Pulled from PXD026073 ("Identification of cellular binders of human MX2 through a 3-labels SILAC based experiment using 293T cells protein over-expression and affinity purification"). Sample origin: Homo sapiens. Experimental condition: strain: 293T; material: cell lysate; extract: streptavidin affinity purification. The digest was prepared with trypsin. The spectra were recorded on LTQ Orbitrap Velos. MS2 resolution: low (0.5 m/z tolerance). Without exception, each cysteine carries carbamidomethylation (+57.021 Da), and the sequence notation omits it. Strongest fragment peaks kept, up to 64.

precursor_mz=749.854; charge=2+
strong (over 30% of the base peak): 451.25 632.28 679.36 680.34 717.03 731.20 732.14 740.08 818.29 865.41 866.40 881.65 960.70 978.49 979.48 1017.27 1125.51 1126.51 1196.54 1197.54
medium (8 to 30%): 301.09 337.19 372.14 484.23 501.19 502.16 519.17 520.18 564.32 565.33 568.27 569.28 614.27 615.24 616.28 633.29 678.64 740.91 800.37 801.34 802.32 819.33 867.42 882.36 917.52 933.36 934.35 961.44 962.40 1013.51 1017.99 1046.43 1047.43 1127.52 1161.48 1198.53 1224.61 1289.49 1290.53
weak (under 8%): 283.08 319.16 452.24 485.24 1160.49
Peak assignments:
564.32 → y9++
301.09 → b3
372.14 → b4
519.17 → b5
632.28 → b6
818.29 → b7
933.36 → b8
1046.43 → b9
1160.49 → b10
1289.49 → b11
283.08 → b3-H2O
501.19 → b5-H2O
614.27 → b6-H2O
615.24 → b6-NH3
800.37 → b7-H2O
801.34 → b7-NH3
520.18 → b5 iso1
633.29 → b6 iso1
819.33 → b7 iso1
934.35 → b8 iso1
Best candidate: DGQAM(+15.99)LWDLNEGK(+6.02)
How sure: 0.90
Mods: oxidation on M5 and a heavy SILAC label on K13
Formula: C57[13C]6H97N17O23S
Explained intensity: 21%
Cleavages seen: 9 of 12
Neutral mass: 1497.693 Da
Order not shown by the fragments: D1-Q3, G12-K13